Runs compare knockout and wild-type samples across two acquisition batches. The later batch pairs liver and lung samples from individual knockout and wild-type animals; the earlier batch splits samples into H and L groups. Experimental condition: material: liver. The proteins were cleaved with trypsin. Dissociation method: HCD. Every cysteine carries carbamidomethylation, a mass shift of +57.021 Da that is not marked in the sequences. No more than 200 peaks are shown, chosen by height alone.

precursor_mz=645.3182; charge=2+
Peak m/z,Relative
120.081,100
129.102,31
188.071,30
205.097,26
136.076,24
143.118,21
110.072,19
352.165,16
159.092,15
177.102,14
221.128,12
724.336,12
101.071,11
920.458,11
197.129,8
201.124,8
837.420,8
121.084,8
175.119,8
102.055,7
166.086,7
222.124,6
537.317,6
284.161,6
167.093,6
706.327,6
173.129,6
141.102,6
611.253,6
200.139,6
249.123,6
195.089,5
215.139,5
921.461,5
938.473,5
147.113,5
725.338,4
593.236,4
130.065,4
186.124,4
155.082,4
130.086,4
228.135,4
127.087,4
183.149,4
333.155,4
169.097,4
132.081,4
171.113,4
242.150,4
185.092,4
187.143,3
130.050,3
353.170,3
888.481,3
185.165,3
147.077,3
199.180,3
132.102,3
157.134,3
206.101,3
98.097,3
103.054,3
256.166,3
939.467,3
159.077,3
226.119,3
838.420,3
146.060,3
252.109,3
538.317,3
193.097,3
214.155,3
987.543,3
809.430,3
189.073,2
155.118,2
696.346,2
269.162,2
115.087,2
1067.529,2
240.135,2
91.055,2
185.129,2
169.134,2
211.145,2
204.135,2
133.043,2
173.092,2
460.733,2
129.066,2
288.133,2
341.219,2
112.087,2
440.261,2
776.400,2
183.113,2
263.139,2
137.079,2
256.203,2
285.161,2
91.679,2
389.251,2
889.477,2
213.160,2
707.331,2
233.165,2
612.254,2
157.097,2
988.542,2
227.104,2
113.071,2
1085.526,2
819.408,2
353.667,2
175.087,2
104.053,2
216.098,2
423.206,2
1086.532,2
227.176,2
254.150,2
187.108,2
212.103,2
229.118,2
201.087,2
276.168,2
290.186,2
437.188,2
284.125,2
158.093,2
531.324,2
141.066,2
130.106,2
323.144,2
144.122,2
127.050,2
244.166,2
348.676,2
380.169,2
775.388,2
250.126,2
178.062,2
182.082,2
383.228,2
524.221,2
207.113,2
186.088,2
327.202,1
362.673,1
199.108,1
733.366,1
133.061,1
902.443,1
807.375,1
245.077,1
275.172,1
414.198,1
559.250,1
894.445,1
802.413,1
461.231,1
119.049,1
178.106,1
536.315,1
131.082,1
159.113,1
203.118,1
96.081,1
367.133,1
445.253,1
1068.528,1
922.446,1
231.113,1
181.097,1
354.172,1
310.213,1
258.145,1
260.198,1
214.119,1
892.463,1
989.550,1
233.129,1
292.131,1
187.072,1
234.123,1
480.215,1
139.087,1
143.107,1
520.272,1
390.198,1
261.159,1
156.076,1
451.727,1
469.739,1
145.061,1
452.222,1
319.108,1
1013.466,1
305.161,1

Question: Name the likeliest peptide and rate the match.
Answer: {"GHGAGGSSILTFW": 0.99}

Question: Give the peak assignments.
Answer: 110.07 immonium H | 120.08 immonium F | 121.08 immonium F 13C | 159.09 immonium W | 167.09 a2 | 186.09 internal-GAG | 195.09 b2 | 205.10 y1 | 206.10 y1 13C | 252.11 b3 | 323.14 b4 | 352.17 y2 | 353.17 y2 13C | 353.67 b9-H2O++ | 354.17 b9-H2O++ 13C | 362.67 b9++ | 380.17 b5 | 437.19 b6 | 460.73 b11-H2O++ | 461.23 b11-H2O++ 13C | 469.74 b11++ | 524.22 b7 | 593.24 b8-H2O | 611.25 b8 | 612.25 b8 13C | 696.35 a9 | 706.33 b9-H2O | 707.33 b9-H2O 13C | 724.34 b9 | 725.34 b9 13C | 809.43 a10 | 819.41 b10-H2O | 837.42 b10 | 838.42 b10 13C | 892.46 y8-H2O | 920.46 b11-H2O | 921.46 b11-H2O 13C | 938.47 b11 | 1067.53 b12-H2O | 1068.53 b12-H2O 13C

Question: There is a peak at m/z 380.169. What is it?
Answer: The identity of the m/z 380.169 peak is b5: the first 5 residues (GHGAG), charge 1+.

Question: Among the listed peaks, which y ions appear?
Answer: y1 and y2.

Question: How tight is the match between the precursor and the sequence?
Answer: By calculation the m/z is 645.3173, which means an error of +1.4 ppm.

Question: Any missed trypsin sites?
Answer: There are none.